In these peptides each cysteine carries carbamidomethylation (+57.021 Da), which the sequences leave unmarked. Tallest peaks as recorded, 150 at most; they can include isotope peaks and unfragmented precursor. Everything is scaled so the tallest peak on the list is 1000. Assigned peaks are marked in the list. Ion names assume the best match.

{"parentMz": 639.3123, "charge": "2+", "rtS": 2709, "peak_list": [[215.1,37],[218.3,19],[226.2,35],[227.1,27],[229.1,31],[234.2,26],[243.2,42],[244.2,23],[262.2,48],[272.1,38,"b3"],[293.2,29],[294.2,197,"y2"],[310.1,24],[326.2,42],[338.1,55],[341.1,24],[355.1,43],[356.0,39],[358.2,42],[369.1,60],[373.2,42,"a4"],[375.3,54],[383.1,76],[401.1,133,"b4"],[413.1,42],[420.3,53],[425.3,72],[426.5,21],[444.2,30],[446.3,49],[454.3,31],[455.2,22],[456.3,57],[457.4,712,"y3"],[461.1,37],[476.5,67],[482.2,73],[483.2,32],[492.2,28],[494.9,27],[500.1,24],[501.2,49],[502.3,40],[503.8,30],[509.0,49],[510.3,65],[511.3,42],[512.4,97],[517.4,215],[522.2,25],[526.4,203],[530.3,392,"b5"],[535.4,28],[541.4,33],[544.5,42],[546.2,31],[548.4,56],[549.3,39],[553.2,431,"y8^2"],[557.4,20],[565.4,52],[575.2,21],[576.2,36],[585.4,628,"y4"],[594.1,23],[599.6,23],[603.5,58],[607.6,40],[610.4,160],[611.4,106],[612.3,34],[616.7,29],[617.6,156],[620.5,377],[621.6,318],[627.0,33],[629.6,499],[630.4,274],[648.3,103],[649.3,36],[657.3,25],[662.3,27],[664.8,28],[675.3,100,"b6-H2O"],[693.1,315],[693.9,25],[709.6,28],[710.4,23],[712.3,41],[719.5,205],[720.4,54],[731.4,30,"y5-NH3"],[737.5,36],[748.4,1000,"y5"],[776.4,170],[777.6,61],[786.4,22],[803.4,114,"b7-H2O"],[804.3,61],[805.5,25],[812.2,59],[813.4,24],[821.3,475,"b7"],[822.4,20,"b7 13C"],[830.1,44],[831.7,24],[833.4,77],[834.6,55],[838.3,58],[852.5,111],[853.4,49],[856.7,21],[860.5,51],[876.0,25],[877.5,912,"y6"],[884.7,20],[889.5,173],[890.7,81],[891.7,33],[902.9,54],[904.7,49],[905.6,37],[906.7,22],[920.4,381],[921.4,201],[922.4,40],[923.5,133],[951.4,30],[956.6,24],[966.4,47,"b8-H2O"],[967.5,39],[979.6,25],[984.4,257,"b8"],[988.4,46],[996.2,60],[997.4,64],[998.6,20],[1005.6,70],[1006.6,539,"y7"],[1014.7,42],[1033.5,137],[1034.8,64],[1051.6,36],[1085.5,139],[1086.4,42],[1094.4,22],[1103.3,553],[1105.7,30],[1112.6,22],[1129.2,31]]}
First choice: GDVEEYQYLR[Label:13C(6)]
ID confidence: 0.99
Modifications: a heavy SILAC label on R10
Calculated monoisotopic mass: 1276.6031 Da
Explained intensity: 39%
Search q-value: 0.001
Source protein: Alpha,alpha-trehalose-phosphate synthase [UDP-forming] 56 kDa subunit (TPS1, Q00764)
Species: Saccharomyces cerevisiae
Precursor neutral mass: 1276.610 Da

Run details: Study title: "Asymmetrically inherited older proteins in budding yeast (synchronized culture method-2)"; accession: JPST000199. The sample originates from Saccharomyces cerevisiae. Recorded for this sample: run type: fraction series; material: mother cells; time: one synchronized cell cycle from virgin G1 cells; fraction: 2. Digestion: trypsin. Measurements were performed with LTQ Orbitrap as the instrument. Fragment masses are of low resolution, good to about 0.5 m/z.